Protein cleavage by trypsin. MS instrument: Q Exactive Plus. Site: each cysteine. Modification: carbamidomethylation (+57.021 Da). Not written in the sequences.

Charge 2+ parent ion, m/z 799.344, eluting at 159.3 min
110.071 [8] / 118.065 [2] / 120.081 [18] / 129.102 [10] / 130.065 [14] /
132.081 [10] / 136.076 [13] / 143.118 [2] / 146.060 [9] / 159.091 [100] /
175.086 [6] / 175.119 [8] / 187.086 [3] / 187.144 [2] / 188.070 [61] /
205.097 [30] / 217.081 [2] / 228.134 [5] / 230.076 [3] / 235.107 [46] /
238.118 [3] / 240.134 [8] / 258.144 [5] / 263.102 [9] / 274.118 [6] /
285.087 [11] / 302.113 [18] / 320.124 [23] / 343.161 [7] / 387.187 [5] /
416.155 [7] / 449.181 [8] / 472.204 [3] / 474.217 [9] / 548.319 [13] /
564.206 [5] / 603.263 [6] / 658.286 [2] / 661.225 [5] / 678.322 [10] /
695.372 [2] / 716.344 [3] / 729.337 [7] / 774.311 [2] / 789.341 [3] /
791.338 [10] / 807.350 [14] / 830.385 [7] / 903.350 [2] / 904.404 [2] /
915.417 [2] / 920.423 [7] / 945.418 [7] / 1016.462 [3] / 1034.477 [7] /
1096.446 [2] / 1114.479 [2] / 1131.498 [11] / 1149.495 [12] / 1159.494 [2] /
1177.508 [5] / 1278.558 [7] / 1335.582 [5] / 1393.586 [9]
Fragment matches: {"y1 +W": 205.097, "y2 +D": 320.124, "y6": 807.350, "y8 +NL": 1034.477, "y9 +D": 1149.495, "y10 +W": 1335.582, "b2 +DF": 263.102, "b3 +W": 449.181, "b4 +D": 564.206, "b6 +NL": 791.338, "b9 +EKE": 1177.508, "b10 +T": 1278.558, "b11 +D": 1393.586, "y1-H2O": 187.086, "y2-H2O": 302.113, "y6-H2O": 789.341, "y8-H2O": 1016.462, "y9-H2O": 1131.498, "b5-NH3": 661.225, "b6-NH3": 774.311, "b7-NH3": 903.350, "b9-H2O": 1159.494, "a2": 235.107, "internal TD": 217.081, "internal NL": 228.134, "internal DN": 230.076, "internal EK-H2O": 240.134, "internal EK": 258.144, "internal DNL": 343.161, "internal EKE": 387.187, "internal WDN": 416.155, "internal DNLE": 472.204, "internal KETD": 474.217, "immonium F": 120.081, "immonium W": 159.091}
Sequence: DFWDNLEKETDW
Confidence in the match: 99%
Modified residues: none
Formula: C73H96N16O25
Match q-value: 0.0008
Observed mass: 1596.673 Da
Order not shown by the fragments: D1-F2, N5-L6, E7-E9